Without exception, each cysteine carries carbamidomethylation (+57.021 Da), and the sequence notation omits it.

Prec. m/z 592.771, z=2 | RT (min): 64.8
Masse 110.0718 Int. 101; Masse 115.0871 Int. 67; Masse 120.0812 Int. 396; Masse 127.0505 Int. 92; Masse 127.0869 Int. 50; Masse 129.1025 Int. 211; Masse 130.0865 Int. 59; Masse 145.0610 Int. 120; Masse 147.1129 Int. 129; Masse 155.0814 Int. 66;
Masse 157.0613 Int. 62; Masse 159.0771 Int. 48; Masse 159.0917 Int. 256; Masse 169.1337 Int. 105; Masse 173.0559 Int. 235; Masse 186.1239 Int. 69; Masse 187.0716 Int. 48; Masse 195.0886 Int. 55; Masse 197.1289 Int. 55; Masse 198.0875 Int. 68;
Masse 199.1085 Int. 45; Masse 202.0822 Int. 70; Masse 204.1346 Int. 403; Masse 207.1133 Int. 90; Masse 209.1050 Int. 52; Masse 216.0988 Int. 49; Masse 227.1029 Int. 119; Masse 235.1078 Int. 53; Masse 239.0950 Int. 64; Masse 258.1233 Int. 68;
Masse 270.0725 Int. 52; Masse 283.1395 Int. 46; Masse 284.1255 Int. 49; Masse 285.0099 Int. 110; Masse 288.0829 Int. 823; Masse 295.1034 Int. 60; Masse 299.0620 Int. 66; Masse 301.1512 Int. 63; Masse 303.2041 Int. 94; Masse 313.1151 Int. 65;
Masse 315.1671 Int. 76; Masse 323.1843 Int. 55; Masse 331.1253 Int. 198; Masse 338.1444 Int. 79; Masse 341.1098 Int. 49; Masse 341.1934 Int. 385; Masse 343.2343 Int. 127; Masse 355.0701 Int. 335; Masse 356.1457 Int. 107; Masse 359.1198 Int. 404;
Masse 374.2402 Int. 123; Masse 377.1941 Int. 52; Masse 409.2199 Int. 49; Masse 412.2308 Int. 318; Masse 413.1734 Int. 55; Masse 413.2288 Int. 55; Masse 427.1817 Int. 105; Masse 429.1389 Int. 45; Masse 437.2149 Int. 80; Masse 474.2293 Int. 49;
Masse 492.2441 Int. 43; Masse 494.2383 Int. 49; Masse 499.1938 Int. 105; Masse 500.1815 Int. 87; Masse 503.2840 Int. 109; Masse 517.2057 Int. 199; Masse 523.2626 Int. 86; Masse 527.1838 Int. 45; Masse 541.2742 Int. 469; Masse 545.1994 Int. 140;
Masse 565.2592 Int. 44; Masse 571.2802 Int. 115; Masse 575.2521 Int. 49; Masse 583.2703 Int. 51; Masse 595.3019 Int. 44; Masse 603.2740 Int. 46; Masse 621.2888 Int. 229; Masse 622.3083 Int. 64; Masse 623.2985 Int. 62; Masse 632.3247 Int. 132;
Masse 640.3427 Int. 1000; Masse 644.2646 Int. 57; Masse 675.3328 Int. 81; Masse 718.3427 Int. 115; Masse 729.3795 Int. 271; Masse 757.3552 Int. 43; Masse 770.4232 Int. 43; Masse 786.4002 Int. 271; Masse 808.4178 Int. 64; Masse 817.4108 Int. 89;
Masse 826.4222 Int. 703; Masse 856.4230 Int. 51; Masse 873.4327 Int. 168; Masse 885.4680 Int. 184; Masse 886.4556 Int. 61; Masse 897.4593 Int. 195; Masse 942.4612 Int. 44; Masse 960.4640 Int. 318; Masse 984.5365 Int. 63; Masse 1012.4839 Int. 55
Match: N(deam)GDAWVEAHGK
Posterior probability: 0.99
Competing matches: none found
PTMs: deamidation on N1
Formula: C51H73N15O18
Intensity explained: 54%
Bonds covered: 9 of 10
Protein: Stress-70 protein, mitochondrial (HSPA9, P38646)
Protein positions: 149-159
Matched peaks: 147.1129 -> y1, 204.1346 -> y2, 341.1934 -> y3, 412.2308 -> y4, 541.2742 -> y5, 640.3427 -> y6, 826.4222 -> y7, 897.4593 -> y8, 1012.4839 -> y9, 173.0559 -> b2, 288.0829 -> b3, 359.1198 -> b4, 545.1994 -> b5, 644.2646 -> b6, 129.1025 -> y1-H2O, 130.0865 -> y1-NH3, 186.1239 -> y2-H2O, 323.1843 -> y3-H2O, 523.2626 -> y5-H2O, 808.4178 -> y7-H2O, 270.0725 -> b3-H2O, 341.1098 -> b4-H2O, 527.1838 -> b5-H2O, 145.0610 -> a2, 331.1253 -> a4, 517.2057 -> a5, 159.0771 -> int DA-CO, 187.0716 -> int DA, 195.0886 -> int HG, 209.1050 -> int AH, 258.1233 -> int AW, 338.1444 -> int EAH, 437.2149 -> int VEAH, 110.0718 -> imm. H, 159.0917 -> imm. W

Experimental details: Source organism: Homo sapiens. Experimental condition: strain: HEK293T; material: cells; method: Q Exactive, data-dependent MS/MS. Ions fragmented via HCD.